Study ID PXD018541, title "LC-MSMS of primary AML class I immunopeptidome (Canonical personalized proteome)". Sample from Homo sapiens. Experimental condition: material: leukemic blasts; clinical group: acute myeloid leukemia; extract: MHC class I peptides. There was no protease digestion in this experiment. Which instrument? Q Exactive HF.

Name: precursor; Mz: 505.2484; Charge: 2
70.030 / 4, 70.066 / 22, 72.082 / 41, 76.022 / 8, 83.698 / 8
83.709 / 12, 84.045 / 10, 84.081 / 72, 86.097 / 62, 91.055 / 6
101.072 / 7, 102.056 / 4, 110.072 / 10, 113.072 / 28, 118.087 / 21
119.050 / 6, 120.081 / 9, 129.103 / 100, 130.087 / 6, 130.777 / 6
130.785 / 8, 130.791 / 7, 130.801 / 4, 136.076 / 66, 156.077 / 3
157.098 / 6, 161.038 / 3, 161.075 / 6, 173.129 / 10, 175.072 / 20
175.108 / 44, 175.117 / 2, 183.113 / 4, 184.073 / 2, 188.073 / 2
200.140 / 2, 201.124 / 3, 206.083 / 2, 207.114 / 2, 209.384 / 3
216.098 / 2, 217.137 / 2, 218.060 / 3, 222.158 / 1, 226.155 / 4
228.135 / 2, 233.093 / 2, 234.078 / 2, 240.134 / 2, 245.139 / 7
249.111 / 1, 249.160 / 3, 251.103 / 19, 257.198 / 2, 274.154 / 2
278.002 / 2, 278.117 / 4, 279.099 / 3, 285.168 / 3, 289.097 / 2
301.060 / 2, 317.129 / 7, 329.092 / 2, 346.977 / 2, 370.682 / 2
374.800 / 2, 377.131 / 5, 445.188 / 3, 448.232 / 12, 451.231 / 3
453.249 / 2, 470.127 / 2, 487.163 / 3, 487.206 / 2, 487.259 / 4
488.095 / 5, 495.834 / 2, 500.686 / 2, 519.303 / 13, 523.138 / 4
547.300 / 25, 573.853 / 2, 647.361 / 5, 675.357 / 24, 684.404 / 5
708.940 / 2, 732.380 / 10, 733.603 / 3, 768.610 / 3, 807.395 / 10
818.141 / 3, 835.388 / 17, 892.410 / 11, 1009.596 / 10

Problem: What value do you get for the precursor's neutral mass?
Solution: Evaluating 2 × (m/z − 1.00728) gives 1008.482 Da.

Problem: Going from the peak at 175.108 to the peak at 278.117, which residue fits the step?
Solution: Gap: 103.009 | Match: cysteine (C) | Residue mass: 103.009

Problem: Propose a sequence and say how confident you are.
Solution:
1. RQYVQGCGV (prob. 0.99)

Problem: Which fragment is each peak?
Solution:
72.082 Imm-V
84.045 Imm-Q-NH3
101.072 Imm-Q
118.087 y(1)
136.076 Imm-Y
157.098 y(2)-H2O
175.108 y(2)
218.060 internal GCG
274.154 b(4)++
278.117 y(3)
285.168 b(2)
289.097 internal QGC
317.129 y(4)-H2O
448.232 b(3)
519.303 a(4)
547.300 b(4)
647.361 a(5)
675.357 b(5)
732.380 b(6)
807.395 a(7)
835.388 b(7)
892.410 b(8)

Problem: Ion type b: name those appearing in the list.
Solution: b2, b3, b4, b5, b6, b7 and b8.

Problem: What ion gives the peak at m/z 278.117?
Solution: m/z 278.117: y(3), the last 3 residues (CGV), charge 1+.

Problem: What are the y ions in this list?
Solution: y1, y2 and y3.

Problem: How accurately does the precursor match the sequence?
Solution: m/z (calc) = 505.2478; error = +1.1 ppm.